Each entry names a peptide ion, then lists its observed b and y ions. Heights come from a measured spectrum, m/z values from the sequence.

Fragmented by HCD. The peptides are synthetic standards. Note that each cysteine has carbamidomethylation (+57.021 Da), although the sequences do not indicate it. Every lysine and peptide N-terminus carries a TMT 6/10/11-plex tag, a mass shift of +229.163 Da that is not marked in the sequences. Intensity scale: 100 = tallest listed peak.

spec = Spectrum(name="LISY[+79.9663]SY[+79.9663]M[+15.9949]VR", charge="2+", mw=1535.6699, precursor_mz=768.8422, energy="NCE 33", masses=[175.1190, 274.1874, 343.2543, 456.3383, 543.3704, 786.4000, 873.4321, 1081.3462, 1116.4617, 1194.4302, 1263.4971, 1362.5656], heights=[74, 19, 100, 68, 11, 13, 7, 11, 8, 10, 4, 8], ion=["y1", "y2", "b1", "b2", "b3", "b4", "b5", "y7", "b6", "y8", "b7", "b8"])

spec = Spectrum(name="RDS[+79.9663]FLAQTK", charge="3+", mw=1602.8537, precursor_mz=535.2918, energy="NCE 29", masses=[193.6393, 239.1653, 251.1528, 303.1946, 334.6519, 338.7132, 376.2757, 408.1862, 464.7282, 468.7894, 477.3234, 500.2467, 501.2982, 564.2761, 605.3820, 614.7999, 676.4191, 789.5032, 928.4491, 936.5716, 999.4862, 1103.5699], heights=[2, 1, 29, 3, 30, 1, 34, 7, 94, 1, 62, 100, 7, 39, 62, 2, 71, 15, 2, 8, 1, 2], ion=["b1++", "y2++", "b2++", "y3++", "b3++", "y4++", "y1", "b4++", "b5++", "y6++", "y2", "b6++", "b2", "b7++", "y3", "b8++", "y4", "y5", "b5", "y6", "b6", "y7"])

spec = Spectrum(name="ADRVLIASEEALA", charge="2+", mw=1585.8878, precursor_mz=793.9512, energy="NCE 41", masses=[203.1390, 301.2073, 416.2343, 449.2896, 484.8082, 528.3242, 572.3354, 592.8455, 657.3668, 671.4038, 692.8853, 749.4274, 784.4879, 897.5719, 968.6090, 1055.6411, 1171.6681, 1184.6836, 1313.7262, 1384.7633], heights=[17, 5, 17, 13, 16, 21, 6, 76, 100, 3, 21, 2, 6, 4, 4, 3, 2, 10, 11, 2], ion=["y2", "b1", "b2", "b6++", "b7++", "b8++", "b3", "b9++", "b10++", "b4", "b11++", "b12++", "b5", "b6", "b7", "b8", "y11", "b9", "b10", "b11"])

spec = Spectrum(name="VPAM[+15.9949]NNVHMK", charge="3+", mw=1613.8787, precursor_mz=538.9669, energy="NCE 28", masses=[329.2386, 372.2254, 376.2757, 429.2469, 486.2683, 497.3285, 507.3162, 554.7922, 620.3124, 643.8310, 644.3639, 743.4435, 758.4068, 857.4865, 872.4498, 971.5182], heights=[33, 9, 41, 5, 22, 19, 77, 24, 3, 22, 100, 10, 6, 3, 13, 16], ion=["b1", "y4++", "y1", "y5++", "y6++", "b3", "y2", "b8++", "b9++", "y9++", "b4", "y4", "b5", "y5", "b6", "b7"])

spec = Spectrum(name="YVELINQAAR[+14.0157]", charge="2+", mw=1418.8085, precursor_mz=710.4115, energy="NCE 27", masses=[189.1346, 393.2336, 459.2674, 492.3019, 573.3104, 621.3445, 686.3944, 734.4286, 799.4785, 847.5127, 928.5211, 961.5556, 1027.5895, 1089.6141, 1160.6512, 1231.6884], heights=[74, 100, 10, 61, 25, 65, 36, 47, 45, 52, 50, 14, 68, 14, 17, 44], ion=["y1", "b1", "y4", "b2", "y5", "b3", "y6", "b4", "y7", "b5", "y8", "b6", "y9", "b7", "b8", "b9"])

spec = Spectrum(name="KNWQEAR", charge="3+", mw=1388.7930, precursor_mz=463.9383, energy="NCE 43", masses=[175.1190, 246.1561, 294.2177, 351.2392, 375.1987, 444.2788, 503.2572, 508.3081, 572.8294, 608.3480, 689.3365, 803.3795], heights=[100, 74, 8, 22, 8, 23, 11, 33, 22, 9, 11, 11], ion=["y1", "y2", "b1++", "b2++", "y3", "b3++", "y4", "b4++", "b5++", "b6++", "y5", "y6"])

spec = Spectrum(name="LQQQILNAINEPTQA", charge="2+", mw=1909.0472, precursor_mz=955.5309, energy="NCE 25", masses=[218.1135, 319.1612, 343.2543, 416.2140, 471.3128, 545.2566, 599.3714, 659.2995, 727.4300, 772.3835, 840.5141, 843.4207, 953.5981, 957.4636, 1067.6411, 1138.6782, 1251.7622, 1365.8052, 1494.8478, 1692.9482], heights=[13, 5, 4, 100, 2, 8, 2, 11, 5, 3, 13, 2, 15, 2, 11, 16, 32, 12, 49, 1], ion=["y2", "y3", "b1", "y4", "b2", "y5", "b3", "y6", "b4", "y7", "b5", "y8", "b6", "y9", "b7", "b8", "b9", "b10", "b11", "b13"])

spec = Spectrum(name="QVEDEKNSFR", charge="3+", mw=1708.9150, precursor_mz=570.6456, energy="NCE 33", masses=[120.0811, 175.1190, 322.1874, 358.2288, 409.2194, 440.7637, 457.2972, 505.2850, 523.2623, 562.7985, 586.3398, 594.3373, 627.3198, 651.3587, 676.8540, 694.8748, 701.3668, 768.4089], heights=[6, 27, 3, 12, 2, 17, 6, 100, 1, 10, 6, 11, 3, 8, 8, 10, 20, 14], ion=["F immonium", "y1", "y2", "b1", "y3", "y5++", "b2", "y6++", "y4", "y7++", "b3", "b6++", "y8++", "b7++", "y9++", "b8++", "b4", "b9++"])

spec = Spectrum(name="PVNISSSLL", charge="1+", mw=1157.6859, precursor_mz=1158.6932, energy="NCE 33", masses=[426.2914, 540.3343, 653.4184, 740.4504, 827.4824, 914.5145, 1027.5985], heights=[49, 100, 70, 37, 29, 53, 32], ion=["b2", "b3", "b4", "b5", "b6", "b7", "b8"])

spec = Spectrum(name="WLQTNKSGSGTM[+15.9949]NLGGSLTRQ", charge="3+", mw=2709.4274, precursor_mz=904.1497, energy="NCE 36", masses=[147.0764, 303.1775, 404.2252, 416.2495, 517.3093, 529.3336, 604.3413, 615.3740, 657.3922, 658.8900, 661.3628, 687.4007, 718.3842, 730.9167, 758.4398, 759.4275, 809.9513, 831.4683, 872.4828, 883.4690, 940.4905, 945.5112, 1025.5432, 1148.0999], heights=[14, 12, 9, 96, 8, 50, 5, 26, 36, 19, 9, 14, 38, 17, 15, 18, 21, 16, 13, 100, 6, 21, 2, 2], ion=["y1", "y2", "y3", "b1", "y4", "b2", "y5", "b6++", "b3", "b7++", "y6", "b8++", "y7", "b9++", "b4", "b10++", "b11++", "y8", "b5", "b12++", "b13++", "y9", "b15++", "y20++"])

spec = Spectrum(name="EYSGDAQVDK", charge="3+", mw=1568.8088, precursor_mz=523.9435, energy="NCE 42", masses=[246.1550, 376.2757, 491.3027, 522.2761, 590.3711, 609.3082, 666.3297, 718.4297, 781.3566, 852.3937, 980.4523], heights=[3, 87, 100, 44, 64, 9, 10, 11, 38, 9, 3], ion=["y2++", "y1", "y2", "b2", "y3", "b3", "b4", "y4", "b5", "b6", "b7"])

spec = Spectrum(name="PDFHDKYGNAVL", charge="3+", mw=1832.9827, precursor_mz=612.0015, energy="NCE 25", masses=[132.1019, 231.1703, 363.6923, 421.2057, 442.2499, 589.3184, 599.8347, 681.3663, 696.8773, 709.8771, 766.8986, 802.4171, 851.9513], heights=[12, 25, 25, 25, 100, 25, 75, 37, 50, 12, 25, 100, 25], ion=["y1", "y2", "b4++", "b5++", "b2", "b3", "b6++", "b7++", "y10++", "b8++", "b9++", "b10++", "b11++"])

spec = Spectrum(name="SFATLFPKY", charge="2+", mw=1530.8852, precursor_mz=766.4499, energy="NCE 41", masses=[317.2022, 464.2707, 535.3077, 539.3391, 608.3524, 636.3918, 675.9129, 749.4395, 783.4603, 896.5079, 997.5920, 1068.6292, 1215.6975], heights=[23, 21, 30, 7, 13, 100, 3, 40, 23, 25, 4, 2, 2], ion=["b1", "b2", "b3", "y2", "y8++", "y3", "b8++", "b5", "y4", "b6", "y6", "y7", "y8"])